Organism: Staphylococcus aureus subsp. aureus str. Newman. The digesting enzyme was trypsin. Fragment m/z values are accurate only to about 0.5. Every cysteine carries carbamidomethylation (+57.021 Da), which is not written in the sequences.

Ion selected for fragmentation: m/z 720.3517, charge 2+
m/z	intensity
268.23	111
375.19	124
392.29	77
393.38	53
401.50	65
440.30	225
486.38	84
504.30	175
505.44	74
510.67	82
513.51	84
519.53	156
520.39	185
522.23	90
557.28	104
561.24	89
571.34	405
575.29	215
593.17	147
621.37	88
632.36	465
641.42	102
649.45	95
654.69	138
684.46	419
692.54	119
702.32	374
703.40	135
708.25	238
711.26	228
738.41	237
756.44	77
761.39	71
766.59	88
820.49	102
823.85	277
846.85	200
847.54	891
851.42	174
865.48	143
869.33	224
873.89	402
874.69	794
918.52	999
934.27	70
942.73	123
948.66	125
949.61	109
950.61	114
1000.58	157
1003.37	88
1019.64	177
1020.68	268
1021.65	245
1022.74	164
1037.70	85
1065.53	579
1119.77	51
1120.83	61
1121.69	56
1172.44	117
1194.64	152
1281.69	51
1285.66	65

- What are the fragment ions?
  268.23 -> y2; 440.30 -> y4; 571.34 -> y5; 684.46 -> y6; 847.54 -> y7; 918.52 -> y8; 1065.53 -> y9; 1194.64 -> y10; 1281.69 -> y11; 641.42 -> y11++; 375.19 -> b4; 522.23 -> b5; 593.17 -> b6; 756.44 -> b7; 869.33 -> b8; 1000.58 -> b9; 1172.44 -> b11; 1285.66 -> b12; 632.36 -> y11-H2O++; 504.30 -> b5-H2O; 575.29 -> b6-H2O; 738.41 -> b7-H2O; 851.42 -> b8-H2O; 711.26 -> p-H2O++; 505.44 -> b5-H2O 13C

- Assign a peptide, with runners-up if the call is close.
  TGSEFAYIMGDIK(+8.01) [firm, 99%]

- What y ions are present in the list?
  y2, y4, y5, y6, y7, y8, y9, y10 and y11.

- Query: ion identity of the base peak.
  At m/z 918.52: y8, corresponding to the last 8 residues (AYIMGDIK), charge 1+.

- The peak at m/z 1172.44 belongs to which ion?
  The m/z 1172.44 peak is b11, meaning the first 11 residues (TGSEFAYIMGD), charge 1+.